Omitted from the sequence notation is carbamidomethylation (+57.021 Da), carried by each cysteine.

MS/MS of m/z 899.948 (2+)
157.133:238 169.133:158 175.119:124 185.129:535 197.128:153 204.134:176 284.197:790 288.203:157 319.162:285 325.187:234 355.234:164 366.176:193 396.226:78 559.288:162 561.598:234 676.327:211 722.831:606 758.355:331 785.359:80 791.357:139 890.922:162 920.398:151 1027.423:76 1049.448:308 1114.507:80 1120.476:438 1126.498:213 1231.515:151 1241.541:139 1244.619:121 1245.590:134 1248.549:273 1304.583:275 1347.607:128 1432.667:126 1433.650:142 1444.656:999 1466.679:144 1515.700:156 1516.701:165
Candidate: ALVAPVQAEEDSGNVN(+0.98)GK [near certain]
Modifications: deamidation on N16
Chemical formula: C75H123N21O30
Protein match: Histone-lysine N-methyltransferase NSD2 (NSD2, O96028)
Measured neutral mass: 1797.881 Da
Order not fixed by the main ion series: A1-L2, S12-V15, G17-K18
Fragment annotation:
y14: 1444.656
b3: 284.197
y14++: 722.831
b2: 185.129
y11: 1120.476
y15++: 758.355
y10: 1049.448
y3: 319.162
y12: 1248.549
a2: 157.133
internal-PVQ: 325.187
y7: 676.327
y2: 204.134
y15 13C: 1516.701
b4: 355.234
internal-PV-CO: 169.133
y15: 1515.700
internal-PV: 197.128
y12-NH3: 1231.515
y9: 920.398
y8: 791.357
y13: 1347.607
internal-APVQ: 396.226

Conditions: The analysed material came from Homo sapiens. Sample details: strain: NB4; material: cells; medium: RPMI-1640; method: label-free nanoLC-MS/MS, Q Exactive, Top10 HCD. Fragment ions were generated by HCD.